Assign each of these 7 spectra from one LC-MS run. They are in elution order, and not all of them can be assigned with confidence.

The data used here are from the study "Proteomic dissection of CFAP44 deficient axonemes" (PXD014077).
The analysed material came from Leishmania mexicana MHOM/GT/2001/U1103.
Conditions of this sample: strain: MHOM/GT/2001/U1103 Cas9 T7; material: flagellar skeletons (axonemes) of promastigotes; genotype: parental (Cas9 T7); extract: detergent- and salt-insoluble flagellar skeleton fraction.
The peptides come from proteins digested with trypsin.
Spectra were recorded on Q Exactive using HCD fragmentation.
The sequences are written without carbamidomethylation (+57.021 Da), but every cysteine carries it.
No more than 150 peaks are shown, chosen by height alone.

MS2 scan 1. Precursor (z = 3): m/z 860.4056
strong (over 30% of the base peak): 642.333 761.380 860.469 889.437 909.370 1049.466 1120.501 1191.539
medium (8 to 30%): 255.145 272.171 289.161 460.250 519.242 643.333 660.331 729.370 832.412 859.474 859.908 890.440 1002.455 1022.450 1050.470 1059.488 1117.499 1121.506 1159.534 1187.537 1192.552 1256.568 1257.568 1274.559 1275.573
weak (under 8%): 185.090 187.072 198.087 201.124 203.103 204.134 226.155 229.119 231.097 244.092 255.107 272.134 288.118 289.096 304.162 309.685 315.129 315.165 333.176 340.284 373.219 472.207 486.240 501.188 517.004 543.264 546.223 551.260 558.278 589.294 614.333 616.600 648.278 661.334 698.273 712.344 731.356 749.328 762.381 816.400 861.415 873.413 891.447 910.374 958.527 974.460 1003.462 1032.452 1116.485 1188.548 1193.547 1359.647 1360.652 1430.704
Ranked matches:
1) RSNQGVSSGEGGASIAACGATAESTPR at M+1 | 99%
Assignments:
- y(2), 272.171
- y(3), 373.219
- y(4), 460.250
- y(5), 589.294
- y(6), 660.331
- y(7), 761.380
- y(8), 832.412
- y(9), 889.437
- y(10), 1049.466
- y(11), 1120.501
- y(12), 1191.539
- b(4), 486.240
- b(5), 543.264
- b(5)++, 272.134
- b(6), 642.333
- b(7), 729.370
- b(8), 816.400
- b(9), 873.413
- b(10), 1002.455
- b(11), 1059.488
- b(12), 1116.485
- b(13), 1187.537
- b(14), 1274.559
- y(2)-NH3, 255.145
- y(10)-NH3, 1032.452
- y(25)-NH3++, 1159.534
- b(7)-NH3, 712.344
- b(14)-H2O, 1256.568
- a(6), 614.333
- a(10), 974.460
- internal-GE, 187.072
- internal-SI, 201.124
- internal-GEG, 244.092
- internal-AES, 288.118
- internal-ACG, 289.096
- internal-EGGA, 315.129
- b(6) iso1, 643.333
- y(6) iso1, 661.334
- y(7) iso1, 762.381
- y(9) iso1, 890.440
- y(9) iso2, 891.447
- b(10) iso1, 1003.462
- y(10) iso1, 1050.470
- y(11) iso1, 1121.506
- b(13) iso1, 1188.548
- y(12) iso1, 1192.552
- y(12) iso2, 1193.547
- b(14)-H2O iso1, 1257.568
- b(14) iso1, 1275.573

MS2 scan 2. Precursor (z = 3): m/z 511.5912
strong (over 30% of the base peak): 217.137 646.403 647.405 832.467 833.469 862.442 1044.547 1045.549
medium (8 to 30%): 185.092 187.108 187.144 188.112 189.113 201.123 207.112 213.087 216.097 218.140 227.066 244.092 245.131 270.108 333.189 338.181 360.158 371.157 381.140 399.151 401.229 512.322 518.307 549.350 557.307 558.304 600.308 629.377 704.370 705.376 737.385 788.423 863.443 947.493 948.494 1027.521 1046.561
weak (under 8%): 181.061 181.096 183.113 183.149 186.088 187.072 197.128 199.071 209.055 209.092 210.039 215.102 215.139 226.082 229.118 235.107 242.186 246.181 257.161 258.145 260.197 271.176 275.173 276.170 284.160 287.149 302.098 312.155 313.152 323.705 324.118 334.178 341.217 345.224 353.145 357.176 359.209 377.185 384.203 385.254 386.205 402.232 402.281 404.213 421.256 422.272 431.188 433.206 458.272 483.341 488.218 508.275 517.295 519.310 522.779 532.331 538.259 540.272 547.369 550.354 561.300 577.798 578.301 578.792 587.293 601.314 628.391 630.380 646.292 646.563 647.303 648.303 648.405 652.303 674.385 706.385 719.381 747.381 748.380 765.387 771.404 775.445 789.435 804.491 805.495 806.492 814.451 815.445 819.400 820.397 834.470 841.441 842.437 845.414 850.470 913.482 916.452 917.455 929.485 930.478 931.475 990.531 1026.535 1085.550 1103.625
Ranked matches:
1) MLDQPDGEPFRVK at M+1 | 99%
Assignments:
- y(2), 246.181
- y(3), 402.281
- y(4), 549.350
- y(5), 646.403
- y(5)++, 323.705
- y(6), 775.445
- y(7), 832.467
- y(8), 947.493
- y(9), 1044.547
- y(9)++, 522.779
- b(2), 245.131
- b(3), 360.158
- b(4), 488.218
- y(3)-NH3, 385.254
- y(5)-NH3, 629.377
- y(7)-H2O, 814.451
- y(7)-NH3, 815.445
- y(8)-H2O, 929.485
- y(9)-H2O, 1026.535
- y(9)-NH3, 1027.521
- y(10)-H2O++, 577.798
- a(2), 217.137
- internal-PDG, 270.108
- internal-DGE, 302.098
- internal-LDQ, 357.176
- internal-PDGE, 399.151
- internal-PFR, 401.229
- a(2) iso1, 218.140
- internal-PFR iso1, 402.232
- y(4) iso1, 550.354
- y(10)-H2O++ iso1, 578.301
- y(5)-NH3 iso1, 630.380
- y(5) iso1, 647.405
- y(5) iso2, 648.405
- y(7) iso1, 833.469
- y(7) iso2, 834.470
- y(8) iso1, 948.494
- y(9) iso1, 1045.549
- y(9) iso2, 1046.561

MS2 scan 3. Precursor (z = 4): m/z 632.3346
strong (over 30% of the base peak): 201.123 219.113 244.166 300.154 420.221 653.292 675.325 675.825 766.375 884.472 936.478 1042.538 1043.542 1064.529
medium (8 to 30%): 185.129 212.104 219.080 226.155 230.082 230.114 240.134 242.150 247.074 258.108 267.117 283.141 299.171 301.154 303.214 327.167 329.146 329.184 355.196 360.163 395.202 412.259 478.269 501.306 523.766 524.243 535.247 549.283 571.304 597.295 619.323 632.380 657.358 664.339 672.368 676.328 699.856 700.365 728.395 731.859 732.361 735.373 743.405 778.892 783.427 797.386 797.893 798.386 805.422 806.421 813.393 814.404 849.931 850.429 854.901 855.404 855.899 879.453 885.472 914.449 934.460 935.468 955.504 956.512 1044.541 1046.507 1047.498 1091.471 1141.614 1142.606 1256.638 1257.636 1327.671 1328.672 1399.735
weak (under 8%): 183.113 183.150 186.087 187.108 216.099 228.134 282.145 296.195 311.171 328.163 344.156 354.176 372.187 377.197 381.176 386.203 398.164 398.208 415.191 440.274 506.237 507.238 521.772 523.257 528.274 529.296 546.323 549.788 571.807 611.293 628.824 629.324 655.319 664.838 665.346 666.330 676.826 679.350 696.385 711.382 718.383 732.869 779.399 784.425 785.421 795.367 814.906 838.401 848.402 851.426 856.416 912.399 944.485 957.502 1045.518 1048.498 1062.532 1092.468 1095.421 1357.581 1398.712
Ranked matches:
1) LSISGAQAVAASAAADVSATSQQHRK at M+1 | 99%
Assignments:
- y(2), 303.214
- y(3), 440.274
- y(5), 696.385
- y(6), 783.427
- y(7), 884.472
- y(8), 955.504
- y(9), 1042.538
- y(9)++, 521.772
- y(10), 1141.614
- y(10)++, 571.304
- y(11), 1256.638
- y(11)++, 628.824
- y(12), 1327.671
- y(12)++, 664.339
- y(13), 1398.712
- y(13)++, 699.856
- y(14)++, 735.373
- y(15)++, 778.892
- y(17)++, 849.931
- b(2), 201.123
- b(6), 529.296
- b(7), 657.358
- b(8), 728.395
- b(2)-H2O, 183.113
- b(3)-H2O, 296.195
- a(6), 501.306
- internal-AAS-H2O, 212.104
- internal-SGA, 216.099
- internal-AAS, 230.114
- internal-AVA, 242.150
- internal-AAD, 258.108
- internal-QAV, 299.171
- internal-GAQA, 328.163
- internal-AAAD, 329.146
- internal-ISGA, 329.184
- internal-SQQ, 344.156
- y(10)++ iso1, 571.807
- y(11)++ iso1, 629.324
- y(12)++ iso1, 664.838
- y(12)++ iso2, 665.346
- y(15)++ iso1, 779.399
- y(6) iso1, 784.425
- y(6) iso2, 785.421
- y(17)++ iso1, 850.429
- y(7) iso1, 885.472
- y(8) iso1, 956.512
- y(9) iso1, 1043.542
- y(9) iso2, 1044.541
- y(11) iso1, 1257.636
- y(12) iso1, 1328.672

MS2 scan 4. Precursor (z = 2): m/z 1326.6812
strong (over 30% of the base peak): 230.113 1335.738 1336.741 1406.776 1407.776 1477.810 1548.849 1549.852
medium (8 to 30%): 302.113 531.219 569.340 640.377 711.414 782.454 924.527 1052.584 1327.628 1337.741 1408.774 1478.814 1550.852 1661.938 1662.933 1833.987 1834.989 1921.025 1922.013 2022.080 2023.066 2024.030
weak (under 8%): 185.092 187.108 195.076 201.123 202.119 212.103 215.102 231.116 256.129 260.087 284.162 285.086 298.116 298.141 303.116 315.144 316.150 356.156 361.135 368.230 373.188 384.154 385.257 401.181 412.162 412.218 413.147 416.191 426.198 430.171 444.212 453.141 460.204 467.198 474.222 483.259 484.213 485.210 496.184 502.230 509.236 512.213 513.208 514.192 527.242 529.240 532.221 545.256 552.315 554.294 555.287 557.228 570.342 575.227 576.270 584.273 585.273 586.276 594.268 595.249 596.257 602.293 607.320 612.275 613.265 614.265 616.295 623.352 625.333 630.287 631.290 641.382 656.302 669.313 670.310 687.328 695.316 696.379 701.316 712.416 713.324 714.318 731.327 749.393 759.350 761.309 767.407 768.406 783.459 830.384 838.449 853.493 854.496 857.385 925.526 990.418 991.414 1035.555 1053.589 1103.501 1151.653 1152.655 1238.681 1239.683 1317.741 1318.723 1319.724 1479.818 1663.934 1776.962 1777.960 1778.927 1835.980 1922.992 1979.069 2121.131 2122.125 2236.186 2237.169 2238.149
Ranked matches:
1) TQWDVTSGDIAAAPSVQAAAAAPSPLR at M+1 | 99%
Assignments:
- y(3), 385.257
- y(5), 569.340
- y(6), 640.377
- y(7), 711.414
- y(8), 782.454
- y(9), 853.493
- y(10), 924.527
- y(11), 1052.584
- y(12), 1151.653
- y(13), 1238.681
- y(14), 1335.738
- y(15), 1406.776
- y(16), 1477.810
- y(17), 1548.849
- y(18), 1661.938
- y(19), 1776.962
- y(20), 1833.987
- y(21), 1921.025
- y(23), 2121.131
- b(2), 230.113
- b(3), 416.191
- b(4), 531.219
- b(5), 630.287
- b(9), 990.418
- b(10), 1103.501
- y(3)-NH3, 368.230
- y(5)-NH3, 552.315
- y(6)-NH3, 623.352
- y(11)-NH3, 1035.555
- y(14)-NH3, 1318.723
- b(2)-H2O, 212.103
- b(4)-H2O, 513.208
- b(4)-NH3, 514.192
- b(5)-H2O, 612.275
- b(5)-NH3, 613.265
- b(6)-H2O, 713.324
- b(8)-H2O, 857.385
- a(2), 202.119
- a(5), 602.293
- internal-PS, 185.092
- internal-SV, 187.108
- internal-VT, 201.123
- internal-DV, 215.102
- internal-APS, 256.129
- internal-SGD, 260.087
- internal-PSV, 284.162
- internal-DVT-H2O, 298.141
- internal-WD, 302.113
- internal-QW, 315.144
- internal-DVT, 316.150
- internal-TSGD, 361.135
- internal-WDV, 401.181
- internal-PSVQ, 412.218
- internal-QWD, 430.171
- internal-PSVQA, 483.259
- internal-WDVT, 502.230
- internal-QWDV, 529.240
- internal-PSVQAA, 554.294
- b(2) iso1, 231.116
- internal-WD iso1, 303.116
- b(4) iso1, 532.221
- y(5) iso1, 570.342
- b(5)-NH3 iso1, 614.265
- b(5) iso1, 631.290
- y(6) iso1, 641.382
- y(7) iso1, 712.416
- y(8) iso1, 783.459
- y(9) iso1, 854.496
- y(10) iso1, 925.526
- b(9) iso1, 991.414
- y(11) iso1, 1053.589
- y(12) iso1, 1152.655
- y(13) iso1, 1239.683
- y(14)-NH3 iso1, 1319.724
- y(14) iso1, 1336.741
- y(14) iso2, 1337.741
- y(15) iso1, 1407.776
- y(15) iso2, 1408.774
- y(16) iso1, 1478.814
- y(16) iso2, 1479.818
- y(17) iso1, 1549.852
- y(17) iso2, 1550.852
- y(18) iso1, 1662.933
- y(18) iso2, 1663.934
- y(19) iso1, 1777.960
- y(20) iso1, 1834.989
- y(20) iso2, 1835.980
- y(21) iso1, 1922.013
- y(23) iso1, 2122.125

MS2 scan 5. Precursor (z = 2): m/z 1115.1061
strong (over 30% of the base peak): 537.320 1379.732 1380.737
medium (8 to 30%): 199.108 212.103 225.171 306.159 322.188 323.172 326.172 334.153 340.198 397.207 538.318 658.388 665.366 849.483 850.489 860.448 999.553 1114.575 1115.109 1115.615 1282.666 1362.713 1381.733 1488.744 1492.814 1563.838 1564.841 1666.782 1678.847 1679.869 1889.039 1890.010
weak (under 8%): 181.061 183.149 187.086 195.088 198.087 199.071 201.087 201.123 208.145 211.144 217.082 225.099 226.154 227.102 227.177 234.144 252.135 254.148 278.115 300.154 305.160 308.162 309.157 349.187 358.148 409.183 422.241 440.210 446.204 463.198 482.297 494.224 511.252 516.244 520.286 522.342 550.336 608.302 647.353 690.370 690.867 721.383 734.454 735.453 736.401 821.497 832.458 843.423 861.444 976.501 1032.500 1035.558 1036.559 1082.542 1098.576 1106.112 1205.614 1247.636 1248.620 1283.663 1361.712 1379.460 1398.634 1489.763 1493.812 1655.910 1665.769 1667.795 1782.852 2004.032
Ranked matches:
1) KPNPLDALPPSSFVLDAYKR at M+1 | 90%
Assignments:
- y(4), 537.320
- y(9), 1098.576
- y(11), 1282.666
- y(12), 1379.732
- y(12)++, 690.370
- y(13), 1492.814
- y(14), 1563.838
- y(17), 1889.039
- b(2), 226.154
- b(3), 340.198
- b(5), 550.336
- b(6), 665.366
- b(7), 736.401
- b(8), 849.483
- y(4)-NH3, 520.286
- y(12)-H2O, 1361.712
- y(12)-NH3, 1362.713
- b(2)-H2O, 208.145
- b(3)-H2O, 322.188
- b(3)-NH3, 323.172
- b(6)-H2O, 647.353
- b(8)-NH3, 832.458
- a(5), 522.342
- precursor-NH3++, 1106.112
- internal-PL-CO, 183.149
- internal-PL, 211.144
- internal-PN, 212.103
- internal-LDA, 300.154
- internal-PNP, 309.157
- internal-PLD, 326.172
- internal-PLDA, 397.207
- internal-PNPL, 422.241
- internal-PPSSF, 516.244
- internal-PNPLDA, 608.302
- y(12)++ iso1, 690.867
- b(8) iso1, 850.489
- y(11) iso1, 1283.663
- y(12) iso1, 1380.737
- y(12) iso2, 1381.733
- y(13) iso1, 1493.812
- y(14) iso1, 1564.841

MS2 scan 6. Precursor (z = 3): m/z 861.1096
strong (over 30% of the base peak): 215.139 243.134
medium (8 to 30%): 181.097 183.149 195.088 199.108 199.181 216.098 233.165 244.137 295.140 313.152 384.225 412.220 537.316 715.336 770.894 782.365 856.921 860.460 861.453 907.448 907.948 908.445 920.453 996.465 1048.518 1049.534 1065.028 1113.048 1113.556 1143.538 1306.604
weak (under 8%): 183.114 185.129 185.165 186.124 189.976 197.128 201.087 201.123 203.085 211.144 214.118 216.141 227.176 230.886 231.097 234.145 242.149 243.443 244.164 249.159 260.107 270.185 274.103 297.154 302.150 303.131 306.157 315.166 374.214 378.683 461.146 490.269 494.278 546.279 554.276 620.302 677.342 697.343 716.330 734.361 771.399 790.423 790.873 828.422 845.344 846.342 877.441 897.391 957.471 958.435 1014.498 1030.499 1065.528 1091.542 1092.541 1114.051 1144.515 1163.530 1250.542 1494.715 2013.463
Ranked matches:
1) LEIPTNVTGDFNTLQSVQEYRR at M+1 | 65%
2) LEIPTN[Deamidated]VTGDFNTLQSVQEYRR | 25%
Assignments for the leading candidate:
- y(3), 494.278
- y(12)++, 770.894
- y(13)++, 828.422
- y(14)++, 856.921
- y(15)++, 907.448
- y(19)++, 1113.048
- b(2), 243.134
- y(5)-NH3, 734.361
- y(7)-NH3, 920.453
- y(8)-NH3, 1048.518
- a(2), 215.139
- internal-TGD, 274.103
- internal-PTN-H2O, 295.140
- internal-TNV-H2O, 297.154
- internal-PTN, 313.152
- internal-TNV, 315.166
- internal-PTNV, 412.220
- a(2) iso1, 216.141
- b(2) iso1, 244.137
- y(12)++ iso1, 771.399
- y(15)++ iso1, 907.948
- y(15)++ iso2, 908.445
- y(19)++ iso1, 1113.556
- y(19)++ iso2, 1114.051

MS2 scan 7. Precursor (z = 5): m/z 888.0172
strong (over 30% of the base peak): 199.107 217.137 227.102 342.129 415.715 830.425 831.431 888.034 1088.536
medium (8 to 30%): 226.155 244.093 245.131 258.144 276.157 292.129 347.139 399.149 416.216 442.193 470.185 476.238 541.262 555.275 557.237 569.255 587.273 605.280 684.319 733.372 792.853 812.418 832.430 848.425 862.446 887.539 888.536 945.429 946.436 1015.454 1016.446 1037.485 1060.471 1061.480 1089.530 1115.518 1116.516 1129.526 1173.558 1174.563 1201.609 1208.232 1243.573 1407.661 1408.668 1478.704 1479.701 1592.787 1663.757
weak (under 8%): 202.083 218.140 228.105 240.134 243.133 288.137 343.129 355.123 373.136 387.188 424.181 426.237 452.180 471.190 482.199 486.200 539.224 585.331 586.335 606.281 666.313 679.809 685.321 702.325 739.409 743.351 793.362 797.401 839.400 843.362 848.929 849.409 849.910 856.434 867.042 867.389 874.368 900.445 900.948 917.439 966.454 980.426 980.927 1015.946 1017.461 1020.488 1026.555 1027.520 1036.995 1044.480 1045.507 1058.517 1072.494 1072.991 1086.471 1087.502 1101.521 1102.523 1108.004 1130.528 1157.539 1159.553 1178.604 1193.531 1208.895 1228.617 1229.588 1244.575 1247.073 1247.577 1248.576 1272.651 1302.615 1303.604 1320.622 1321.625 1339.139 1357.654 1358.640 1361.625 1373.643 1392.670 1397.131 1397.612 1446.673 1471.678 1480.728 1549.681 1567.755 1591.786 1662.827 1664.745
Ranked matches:
1) IMPEDGAVASDNRSWQAIYQEGTDHAIASFLDDPKEAEEK at M+2 | 90%
2) IMPEDGAVASDN[Deamidated]RSWQAIYQEGTDHAIASFLDDPKEAEEK at M+1 | 5%
Assignments for the leading candidate:
- y(2), 276.157
- y(4), 476.238
- y(5), 605.280
- y(6), 733.372
- y(7), 830.425
- y(7)++, 415.715
- y(9), 1060.471
- y(10), 1173.558
- y(11), 1320.622
- y(12), 1407.661
- y(13), 1478.704
- y(14), 1591.786
- y(15), 1662.827
- y(16)++, 900.445
- y(19)++, 1036.995
- y(20)++, 1101.521
- y(22)++, 1247.073
- y(23)++, 1303.604
- y(24)++, 1339.139
- b(2), 245.131
- b(11), 1086.471
- y(2)-H2O, 258.144
- y(3)-H2O, 387.188
- y(5)-H2O, 587.273
- y(7)-H2O, 812.418
- y(11)-H2O, 1302.615
- b(19)-NH3++, 1044.480
- b(20)-H2O++, 1108.004
- a(2), 217.137
- internal-DGA, 244.093
- internal-PED, 342.129
- internal-EDGA, 373.136
- internal-PEDG, 399.149
- internal-PKEA, 426.237
- internal-PEDGA, 470.185
- internal-PKEAE, 555.275
- internal-PEDGAV, 569.255
- internal-PKEAEE, 684.319
- a(2) iso1, 218.140
- y(7)++ iso1, 416.216
- internal-PEDGA iso1, 471.190
- y(5) iso1, 606.281
- internal-PKEAEE iso1, 685.321
- y(7) iso1, 831.431
- y(7) iso2, 832.430
- y(16)++ iso1, 900.948
- y(9) iso1, 1061.480
- y(10) iso1, 1174.563
- y(22)++ iso1, 1247.577
- y(11) iso1, 1321.625
- y(12) iso1, 1408.668
- y(13) iso1, 1479.701
- y(14) iso1, 1592.787